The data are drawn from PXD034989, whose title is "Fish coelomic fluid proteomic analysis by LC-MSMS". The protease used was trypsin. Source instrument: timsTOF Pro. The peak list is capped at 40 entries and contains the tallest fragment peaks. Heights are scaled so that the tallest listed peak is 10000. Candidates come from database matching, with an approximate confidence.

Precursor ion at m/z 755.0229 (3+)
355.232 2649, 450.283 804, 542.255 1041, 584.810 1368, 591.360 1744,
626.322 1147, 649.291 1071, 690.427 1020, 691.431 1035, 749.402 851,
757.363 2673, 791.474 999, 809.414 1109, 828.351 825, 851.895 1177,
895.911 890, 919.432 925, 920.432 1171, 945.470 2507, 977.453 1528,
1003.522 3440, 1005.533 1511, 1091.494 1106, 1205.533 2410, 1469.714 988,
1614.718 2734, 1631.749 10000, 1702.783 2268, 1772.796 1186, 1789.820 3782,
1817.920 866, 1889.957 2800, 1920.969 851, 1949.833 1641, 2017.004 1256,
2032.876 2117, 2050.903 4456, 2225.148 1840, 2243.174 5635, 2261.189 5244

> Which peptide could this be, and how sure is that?
LVTC[+57.0215]SAPTDINNGYMNIHDK
Confidence in the match: 0.99
Competing matches: none

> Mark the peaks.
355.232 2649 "n/a", 450.283 804 "n/a", 542.255 1041 "n/a", 584.810 1368 "n/a", 591.360 1744 "n/a",
626.322 1147 "y5", 649.291 1071 "n/a", 690.427 1020 "n/a", 691.431 1035 "n/a", 749.402 851 "n/a",
757.363 2673 "y6", 791.474 999 "n/a", 809.414 1109 "n/a", 828.351 825 "n/a", 851.895 1177 "y15++",
895.911 890 "n/a", 919.432 925 "n/a", 920.432 1171 "y7", 945.470 2507 "n/a", 977.453 1528 "y8",
1003.522 3440 "n/a", 1005.533 1511 "n/a", 1091.494 1106 "y9", 1205.533 2410 "y10", 1469.714 988 "n/a",
1614.718 2734 "y14-NH3", 1631.749 10000 "y14", 1702.783 2268 "y15", 1772.796 1186 "y16-NH3", 1789.820 3782 "y16",
1817.920 866 "n/a", 1889.957 2800 "n/a", 1920.969 851 "n/a", 1949.833 1641 "y17", 2017.004 1256 "n/a",
2032.876 2117 "y18-H2O", 2050.903 4456 "y18", 2225.148 1840 "n/a", 2243.174 5635 "n/a", 2261.189 5244 "n/a"

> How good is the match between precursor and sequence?
The m/z calculates to 755.0209, so the error is +2.6 ppm.

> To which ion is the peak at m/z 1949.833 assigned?
The ion observed at m/z 1949.833 is y17. It represents the last 17 residues (CSAPTDINNGYMNIHDK), charge 1+.

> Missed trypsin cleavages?
None were missed.

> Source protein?
Beta-2-glycoprotein 1 (GSONMT00070432001, A0A060WHP8, Oncorhynchus mykiss), residues 204 to 223; number of other genes with the same peptide: 1.